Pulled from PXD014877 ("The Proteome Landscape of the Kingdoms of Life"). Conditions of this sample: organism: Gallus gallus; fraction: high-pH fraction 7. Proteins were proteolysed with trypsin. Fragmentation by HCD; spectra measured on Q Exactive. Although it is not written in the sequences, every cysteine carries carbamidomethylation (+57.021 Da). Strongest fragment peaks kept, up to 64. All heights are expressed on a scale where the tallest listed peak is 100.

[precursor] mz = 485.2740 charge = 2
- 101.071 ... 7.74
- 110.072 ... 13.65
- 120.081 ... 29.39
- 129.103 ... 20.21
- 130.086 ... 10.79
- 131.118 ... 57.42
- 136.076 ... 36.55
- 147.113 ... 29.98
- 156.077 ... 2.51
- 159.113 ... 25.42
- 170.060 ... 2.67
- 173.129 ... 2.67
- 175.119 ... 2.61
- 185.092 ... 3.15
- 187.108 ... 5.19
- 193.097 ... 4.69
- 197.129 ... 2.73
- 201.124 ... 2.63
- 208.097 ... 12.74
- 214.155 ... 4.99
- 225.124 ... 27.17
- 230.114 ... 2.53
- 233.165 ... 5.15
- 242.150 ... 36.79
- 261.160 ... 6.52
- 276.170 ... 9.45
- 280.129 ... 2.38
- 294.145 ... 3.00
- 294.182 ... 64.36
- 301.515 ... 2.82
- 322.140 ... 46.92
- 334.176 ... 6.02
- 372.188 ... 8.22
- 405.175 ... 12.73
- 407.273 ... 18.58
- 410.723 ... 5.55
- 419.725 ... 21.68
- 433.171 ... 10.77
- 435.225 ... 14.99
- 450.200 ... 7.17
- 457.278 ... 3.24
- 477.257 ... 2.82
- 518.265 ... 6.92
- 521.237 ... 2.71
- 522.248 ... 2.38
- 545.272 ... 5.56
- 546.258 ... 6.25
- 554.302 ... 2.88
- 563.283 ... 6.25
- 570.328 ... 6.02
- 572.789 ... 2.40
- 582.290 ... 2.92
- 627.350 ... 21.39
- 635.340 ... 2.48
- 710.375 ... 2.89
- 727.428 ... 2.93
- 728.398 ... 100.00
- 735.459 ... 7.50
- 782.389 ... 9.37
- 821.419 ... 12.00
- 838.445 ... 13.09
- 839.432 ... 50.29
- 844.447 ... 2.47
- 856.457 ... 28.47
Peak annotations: 147.113 y1 +K, 294.182 y2 +F, 570.328 y4 +YI, 627.350 y5 +G, 728.398 y6 +T, 856.457 y7 +Q, 242.150 b2 +IQ, 563.283 b5 +TGY, 129.103 y1-H2O, 130.086 y1-NH3, 276.170 y2-H2O, 838.445 y7-H2O, 839.432 y7-NH3, 419.725 y7-H2O++, 225.124 b2-NH3, 545.272 b5-H2O, 546.258 b5-NH3, 214.155 a2, 230.114 int(QT), 233.165 int(IF-CO), 261.160 int(IF), 322.140 int(TGY), 334.176 int(GYI), 435.225 int(TGYI), 450.200 int(QTGY), 101.071 immonium Q, 120.081 immonium F, 136.076 immonium Y
Ranked matches:
* IQTGYIFK, 0.99
Formula: C47H72N10O12
Calculated monoisotopic mass: 968.5331 Da
Explained intensity: 70%
Cleavages seen: 7 of 7
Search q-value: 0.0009
Source protein: Regulator of microtubule dynamics protein 3 (RMDN3, A0A8V0ZZC4)
Residues: 302-309
Species: Gallus gallus
Order not fixed by the main ion series: none